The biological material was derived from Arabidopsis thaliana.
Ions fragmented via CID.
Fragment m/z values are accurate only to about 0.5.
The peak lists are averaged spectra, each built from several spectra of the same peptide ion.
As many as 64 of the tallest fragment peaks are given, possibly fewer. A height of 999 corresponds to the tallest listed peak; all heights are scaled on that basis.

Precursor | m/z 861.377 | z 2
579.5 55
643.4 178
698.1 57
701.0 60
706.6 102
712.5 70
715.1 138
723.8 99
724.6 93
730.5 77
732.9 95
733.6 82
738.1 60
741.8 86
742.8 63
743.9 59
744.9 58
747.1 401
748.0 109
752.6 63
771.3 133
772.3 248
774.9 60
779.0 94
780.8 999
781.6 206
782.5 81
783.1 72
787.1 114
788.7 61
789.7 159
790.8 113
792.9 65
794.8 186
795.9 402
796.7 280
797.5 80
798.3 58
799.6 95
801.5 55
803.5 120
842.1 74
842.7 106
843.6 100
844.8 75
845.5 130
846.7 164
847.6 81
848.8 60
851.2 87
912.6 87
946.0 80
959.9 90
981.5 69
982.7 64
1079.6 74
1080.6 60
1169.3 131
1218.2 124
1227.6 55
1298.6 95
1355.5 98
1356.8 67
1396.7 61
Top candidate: [Dimethyl]-M[Oxidation]PRVDS[Phospho]SQNWAGHI
Certainty: 60%
Could also be: [Dimethyl]-M[Oxidation]PRVDSS[Phospho]QNWAGHI (40%)
Annotation (best match): b5 at 643.4, b6-H3PO4 at 712.5, b13-H3PO4 2+ at 747.1, b13 2+ at 795.9, y8 at 912.6, y9-H3PO4 at 981.5, y9 at 1079.6, y9 iso1 at 1080.6, b10-H3PO4 at 1227.6, b11-H3PO4 at 1298.6, b12-H3PO4 at 1355.5, b11 at 1396.7